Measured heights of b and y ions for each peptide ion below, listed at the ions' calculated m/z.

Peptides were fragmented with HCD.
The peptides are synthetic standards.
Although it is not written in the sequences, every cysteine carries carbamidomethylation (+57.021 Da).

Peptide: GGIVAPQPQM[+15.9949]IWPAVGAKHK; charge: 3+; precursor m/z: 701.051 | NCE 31
BEGIN PEAKS
    147.11: 8 [y1]
    228.13: 65 [b3]
    284.17: 19 [y2]
    327.20: 28 [b4]
    398.24: 25 [b5]
    404.25: 11 [y8++]
    412.27: 3 [y3]
    483.30: 2 [y4]
    497.29: 2 [y9++]
    540.33: 16 [y5]
    623.35: 5 [b7]
    627.34: 3 [y11++]
    639.39: 6 [y6]
    710.43: 8 [y7]
    739.90: 100 [y13++]
    803.93: 3 [y14++]
    807.48: 61 [y8]
    852.46: 85 [y15++]
    887.97: 39 [y16++]
    937.51: 8 [y17++]
    993.56: 17 [y9]
    1106.65: 6 [y10]
    1108.58: 5 [b11]
    1253.68: 6 [y11]
    1478.79: 12 [y13]
END PEAKS

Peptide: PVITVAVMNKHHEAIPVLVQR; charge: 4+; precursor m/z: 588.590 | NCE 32
BEGIN PEAKS
    175.12: 5 [y1]
    197.13: 46 [b2]
    258.17: 1 [y4++]
    303.18: 6 [y2]
    310.21: 13 [b3]
    356.23: 55 [y6++]
    402.25: 19 [y3]
    411.26: 6 [b4]
    412.77: 1 [y7++]
    486.26: 5 [b13+++]
    509.94: 20 [b14+++]
    515.33: 50 [y4]
    547.64: 15 [b15+++]
    579.99: 8 [b16+++]
    581.37: 11 [b6]
    613.01: 1 [b17+++]
    614.40: 19 [y5]
    614.68: 1 [y16+++]
    647.70: 2 [y17+++]
    649.87: 3 [y11++]
    664.37: 3 [b12++]
    680.43: 2 [b7]
    681.38: 4 [y18+++]
    711.45: 100 [y6]
    719.08: 8 [y19+++]
    728.89: 6 [b13++]
    752.10: 2 [y20+++]
    764.41: 15 [b14++]
    770.94: 3 [y13++]
    820.95: 14 [b15++]
    824.54: 3 [y7]
    836.46: 7 [y14++]
    885.99: 3 [y15++]
    895.57: 5 [y8]
    919.01: 3 [b17++]
    921.51: 4 [y16++]
    971.05: 2 [y17++]
    1021.57: 3 [y18++]
    1024.61: 3 [y9]
    1161.67: 2 [y10]
END PEAKS

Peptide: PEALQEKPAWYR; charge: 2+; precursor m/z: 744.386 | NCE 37
BEGIN PEAKS
    175.12: 26 [y1]
    227.10: 64 [b2]
    298.14: 100 [b3]
    338.18: 7 [y2]
    411.22: 14 [b4]
    539.28: 4 [y8++]
    539.28: 4 [b5]
    595.30: 7 [y4]
    595.82: 6 [y9++]
    692.35: 85 [y5]
    820.45: 39 [y6]
    949.49: 43 [y7]
    1077.55: 45 [y8]
    1190.63: 19 [y9]
    1261.67: 21 [y10]
    1390.71: 12 [y11]
END PEAKS